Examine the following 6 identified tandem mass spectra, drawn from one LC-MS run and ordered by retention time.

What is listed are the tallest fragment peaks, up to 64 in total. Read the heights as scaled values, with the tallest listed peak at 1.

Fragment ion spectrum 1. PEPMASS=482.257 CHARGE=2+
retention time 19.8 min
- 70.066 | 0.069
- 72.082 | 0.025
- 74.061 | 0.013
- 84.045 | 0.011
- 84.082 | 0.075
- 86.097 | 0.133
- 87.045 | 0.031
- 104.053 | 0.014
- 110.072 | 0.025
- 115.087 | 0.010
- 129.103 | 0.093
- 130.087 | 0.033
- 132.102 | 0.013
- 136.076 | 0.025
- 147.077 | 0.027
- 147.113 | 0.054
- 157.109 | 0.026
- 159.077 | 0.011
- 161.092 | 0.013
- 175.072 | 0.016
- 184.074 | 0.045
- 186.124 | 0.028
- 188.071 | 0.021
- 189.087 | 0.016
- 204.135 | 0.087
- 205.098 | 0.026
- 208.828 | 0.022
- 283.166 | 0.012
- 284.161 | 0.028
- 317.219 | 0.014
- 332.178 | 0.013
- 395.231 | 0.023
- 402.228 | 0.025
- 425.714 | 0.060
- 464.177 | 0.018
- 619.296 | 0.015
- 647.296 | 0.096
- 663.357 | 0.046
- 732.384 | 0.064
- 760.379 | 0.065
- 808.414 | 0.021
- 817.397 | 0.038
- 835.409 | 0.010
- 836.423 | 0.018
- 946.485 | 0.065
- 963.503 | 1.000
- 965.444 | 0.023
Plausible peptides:
* RSMNSALGK (90%)
What each peak is:
- 70.066 | 0.069 [unassigned]
- 72.082 | 0.025 [unassigned]
- 74.061 | 0.013 [unassigned]
- 84.045 | 0.011 [unassigned]
- 84.082 | 0.075 [Imm-K-NH3]
- 86.097 | 0.133 [Imm-L/I]
- 87.045 | 0.031 [unassigned]
- 104.053 | 0.014 [Imm-M]
- 110.072 | 0.025 [unassigned]
- 115.087 | 0.010 [unassigned]
- 129.103 | 0.093 [y1-H2O]
- 130.087 | 0.033 [y1-NH3]
- 132.102 | 0.013 [unassigned]
- 136.076 | 0.025 [unassigned]
- 147.077 | 0.027 [unassigned]
- 147.113 | 0.054 [y1]
- 157.109 | 0.026 [unassigned]
- 159.077 | 0.011 [unassigned]
- 161.092 | 0.013 [unassigned]
- 175.072 | 0.016 [unassigned]
- 184.074 | 0.045 [unassigned]
- 186.124 | 0.028 [y2-H2O]
- 188.071 | 0.021 [unassigned]
- 189.087 | 0.016 [unassigned]
- 204.135 | 0.087 [y2]
- 205.098 | 0.026 [unassigned]
- 208.828 | 0.022 [unassigned]
- 283.166 | 0.012 [unassigned]
- 284.161 | 0.028 [unassigned]
- 317.219 | 0.014 [y3]
- 332.178 | 0.013 [unassigned]
- 395.231 | 0.023 [unassigned]
- 402.228 | 0.025 [unassigned]
- 425.714 | 0.060 [unassigned]
- 464.177 | 0.018 [unassigned]
- 619.296 | 0.015 [a6]
- 647.296 | 0.096 [b6]
- 663.357 | 0.046 [unassigned]
- 732.384 | 0.064 [a7]
- 760.379 | 0.065 [b7]
- 808.414 | 0.021 [unassigned]
- 817.397 | 0.038 [b8]
- 835.409 | 0.010 [unassigned]
- 836.423 | 0.018 [unassigned]
- 946.485 | 0.065 [unassigned]
- 963.503 | 1.000 [p]
- 965.444 | 0.023 [unassigned]

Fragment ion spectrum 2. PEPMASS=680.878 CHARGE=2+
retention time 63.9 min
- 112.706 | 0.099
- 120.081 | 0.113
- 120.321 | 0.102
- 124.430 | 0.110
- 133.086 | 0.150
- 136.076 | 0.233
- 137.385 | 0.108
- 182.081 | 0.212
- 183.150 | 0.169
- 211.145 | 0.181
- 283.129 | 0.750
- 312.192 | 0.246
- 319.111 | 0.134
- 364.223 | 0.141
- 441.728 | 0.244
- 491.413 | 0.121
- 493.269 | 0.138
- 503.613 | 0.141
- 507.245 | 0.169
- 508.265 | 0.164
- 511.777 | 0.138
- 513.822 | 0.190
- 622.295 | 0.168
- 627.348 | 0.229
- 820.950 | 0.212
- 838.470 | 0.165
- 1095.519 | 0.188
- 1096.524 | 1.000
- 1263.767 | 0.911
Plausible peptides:
* IQKQEQIPLTY (90%)
What each peak is:
- 112.706 | 0.099 [unassigned]
- 120.081 | 0.113 [unassigned]
- 120.321 | 0.102 [unassigned]
- 124.430 | 0.110 [unassigned]
- 133.086 | 0.150 [unassigned]
- 136.076 | 0.233 [Imm-Y]
- 137.385 | 0.108 [unassigned]
- 182.081 | 0.212 [y1]
- 183.150 | 0.169 [unassigned]
- 211.145 | 0.181 [unassigned]
- 283.129 | 0.750 [y2]
- 312.192 | 0.246 [internal-PLT]
- 319.111 | 0.134 [unassigned]
- 364.223 | 0.141 [unassigned]
- 441.728 | 0.244 [unassigned]
- 491.413 | 0.121 [unassigned]
- 493.269 | 0.138 [y4]
- 503.613 | 0.141 [unassigned]
- 507.245 | 0.169 [unassigned]
- 508.265 | 0.164 [unassigned]
- 511.777 | 0.138 [unassigned]
- 513.822 | 0.190 [unassigned]
- 622.295 | 0.168 [unassigned]
- 627.348 | 0.229 [b5]
- 820.950 | 0.212 [unassigned]
- 838.470 | 0.165 [unassigned]
- 1095.519 | 0.188 [unassigned]
- 1096.524 | 1.000 [unassigned]
- 1263.767 | 0.911 [unassigned]

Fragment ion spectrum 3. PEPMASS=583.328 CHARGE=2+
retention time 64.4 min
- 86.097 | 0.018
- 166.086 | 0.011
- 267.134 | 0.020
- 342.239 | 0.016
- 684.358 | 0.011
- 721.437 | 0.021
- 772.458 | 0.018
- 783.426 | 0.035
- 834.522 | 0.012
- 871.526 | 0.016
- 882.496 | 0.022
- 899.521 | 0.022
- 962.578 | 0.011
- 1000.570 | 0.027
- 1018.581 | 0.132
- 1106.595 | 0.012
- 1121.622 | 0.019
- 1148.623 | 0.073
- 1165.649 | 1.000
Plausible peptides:
* RQRPYVVTF (90%)
What each peak is:
- 86.097 | 0.018 [unassigned]
- 166.086 | 0.011 [y1]
- 267.134 | 0.020 [y2]
- 342.239 | 0.016 [unassigned]
- 684.358 | 0.011 [b5-NH3]
- 721.437 | 0.021 [unassigned]
- 772.458 | 0.018 [unassigned]
- 783.426 | 0.035 [b6-NH3]
- 834.522 | 0.012 [unassigned]
- 871.526 | 0.016 [a7]
- 882.496 | 0.022 [b7-NH3]
- 899.521 | 0.022 [b7]
- 962.578 | 0.011 [unassigned]
- 1000.570 | 0.027 [b8]
- 1018.581 | 0.132 [unassigned]
- 1106.595 | 0.012 [unassigned]
- 1121.622 | 0.019 [unassigned]
- 1148.623 | 0.073 [unassigned]
- 1165.649 | 1.000 [p]

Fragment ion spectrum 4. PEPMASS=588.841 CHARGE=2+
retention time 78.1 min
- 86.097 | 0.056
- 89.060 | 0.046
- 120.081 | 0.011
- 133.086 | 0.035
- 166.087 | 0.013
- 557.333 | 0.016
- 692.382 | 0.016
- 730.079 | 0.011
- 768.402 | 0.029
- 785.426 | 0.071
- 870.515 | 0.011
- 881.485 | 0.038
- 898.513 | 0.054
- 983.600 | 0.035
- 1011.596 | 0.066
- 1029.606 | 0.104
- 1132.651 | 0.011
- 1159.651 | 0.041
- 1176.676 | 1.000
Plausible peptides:
* RLRETEILF (90%)
What each peak is:
- 86.097 | 0.056 [Imm-L/I]
- 89.060 | 0.046 [unassigned]
- 120.081 | 0.011 [Imm-F]
- 133.086 | 0.035 [unassigned]
- 166.087 | 0.013 [y1]
- 557.333 | 0.016 [unassigned]
- 692.382 | 0.016 [unassigned]
- 730.079 | 0.011 [unassigned]
- 768.402 | 0.029 [b6-NH3]
- 785.426 | 0.071 [b6]
- 870.515 | 0.011 [a7]
- 881.485 | 0.038 [b7-NH3]
- 898.513 | 0.054 [b7]
- 983.600 | 0.035 [a8]
- 1011.596 | 0.066 [b8]
- 1029.606 | 0.104 [unassigned]
- 1132.651 | 0.011 [unassigned]
- 1159.651 | 0.041 [unassigned]
- 1176.676 | 1.000 [p]

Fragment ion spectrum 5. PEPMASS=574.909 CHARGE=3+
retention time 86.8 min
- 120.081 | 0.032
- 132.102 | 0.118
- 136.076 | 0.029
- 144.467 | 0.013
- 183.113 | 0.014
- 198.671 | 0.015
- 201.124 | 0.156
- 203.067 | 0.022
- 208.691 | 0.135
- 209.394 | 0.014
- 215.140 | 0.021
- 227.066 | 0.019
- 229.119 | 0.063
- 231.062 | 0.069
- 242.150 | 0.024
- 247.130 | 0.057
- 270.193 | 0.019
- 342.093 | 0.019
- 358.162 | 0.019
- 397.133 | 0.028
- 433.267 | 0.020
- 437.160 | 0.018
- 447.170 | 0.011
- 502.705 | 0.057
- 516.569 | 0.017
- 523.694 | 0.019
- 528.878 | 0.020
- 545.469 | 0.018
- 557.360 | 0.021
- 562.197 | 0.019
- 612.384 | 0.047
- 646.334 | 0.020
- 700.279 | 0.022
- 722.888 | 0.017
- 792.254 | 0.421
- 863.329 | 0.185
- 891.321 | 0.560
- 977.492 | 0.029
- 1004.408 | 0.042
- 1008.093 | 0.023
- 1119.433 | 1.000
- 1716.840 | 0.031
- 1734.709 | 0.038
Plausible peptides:
* HDGHDDDVIDIEDDL (99%)
What each peak is:
- 120.081 | 0.032 [unassigned]
- 132.102 | 0.118 [y1]
- 136.076 | 0.029 [unassigned]
- 144.467 | 0.013 [unassigned]
- 183.113 | 0.014 [unassigned]
- 198.671 | 0.015 [unassigned]
- 201.124 | 0.156 [unassigned]
- 203.067 | 0.022 [internal-DD-CO]
- 208.691 | 0.135 [unassigned]
- 209.394 | 0.014 [unassigned]
- 215.140 | 0.021 [unassigned]
- 227.066 | 0.019 [unassigned]
- 229.119 | 0.063 [y2-H2O]
- 231.062 | 0.069 [internal-DD]
- 242.150 | 0.024 [unassigned]
- 247.130 | 0.057 [y2]
- 270.193 | 0.019 [unassigned]
- 342.093 | 0.019 [unassigned]
- 358.162 | 0.019 [internal-DIE]
- 397.133 | 0.028 [unassigned]
- 433.267 | 0.020 [unassigned]
- 437.160 | 0.018 [b8-H2O^2+]
- 447.170 | 0.011 [b4]
- 502.705 | 0.057 [b9^2+]
- 516.569 | 0.017 [unassigned]
- 523.694 | 0.019 [unassigned]
- 528.878 | 0.020 [unassigned]
- 545.469 | 0.018 [unassigned]
- 557.360 | 0.021 [unassigned]
- 562.197 | 0.019 [b5]
- 612.384 | 0.047 [unassigned]
- 646.334 | 0.020 [unassigned]
- 700.279 | 0.022 [unassigned]
- 722.888 | 0.017 [unassigned]
- 792.254 | 0.421 [b7]
- 863.329 | 0.185 [a8]
- 891.321 | 0.560 [b8]
- 977.492 | 0.029 [unassigned]
- 1004.408 | 0.042 [b9]
- 1008.093 | 0.023 [unassigned]
- 1119.433 | 1.000 [b10]
- 1716.840 | 0.031 [unassigned]
- 1734.709 | 0.038 [unassigned]

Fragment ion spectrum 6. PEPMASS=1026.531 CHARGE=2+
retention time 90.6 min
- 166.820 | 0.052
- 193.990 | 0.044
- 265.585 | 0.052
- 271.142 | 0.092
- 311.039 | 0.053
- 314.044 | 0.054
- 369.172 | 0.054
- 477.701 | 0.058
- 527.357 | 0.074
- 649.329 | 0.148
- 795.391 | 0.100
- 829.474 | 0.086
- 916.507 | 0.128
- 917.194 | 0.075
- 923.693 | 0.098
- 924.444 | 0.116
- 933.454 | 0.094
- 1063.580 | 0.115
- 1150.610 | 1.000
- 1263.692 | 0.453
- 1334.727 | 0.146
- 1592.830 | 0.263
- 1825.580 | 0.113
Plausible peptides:
* LGGTMGSNALSFSSSAGPGLLK (90%)
What each peak is:
- 166.820 | 0.052 [unassigned]
- 193.990 | 0.044 [unassigned]
- 265.585 | 0.052 [unassigned]
- 271.142 | 0.092 [unassigned]
- 311.039 | 0.053 [unassigned]
- 314.044 | 0.054 [unassigned]
- 369.172 | 0.054 [unassigned]
- 477.701 | 0.058 [unassigned]
- 527.357 | 0.074 [y5]
- 649.329 | 0.148 [unassigned]
- 795.391 | 0.100 [unassigned]
- 829.474 | 0.086 [y9]
- 916.507 | 0.128 [y10]
- 917.194 | 0.075 [unassigned]
- 923.693 | 0.098 [unassigned]
- 924.444 | 0.116 [unassigned]
- 933.454 | 0.094 [unassigned]
- 1063.580 | 0.115 [y11]
- 1150.610 | 1.000 [y12]
- 1263.692 | 0.453 [y13]
- 1334.727 | 0.146 [y14]
- 1592.830 | 0.263 [y17]
- 1825.580 | 0.113 [unassigned]

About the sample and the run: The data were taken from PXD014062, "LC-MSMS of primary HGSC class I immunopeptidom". Organism of origin: Homo sapiens. Experimental condition: material: ovarian tumor tissue; clinical group: high-grade serous ovarian carcinoma; extract: MHC class I immunoprecipitated peptides (W6/32). Data were acquired on peptides that had not been treated with a protease. The peptides were measured on Q Exactive HF.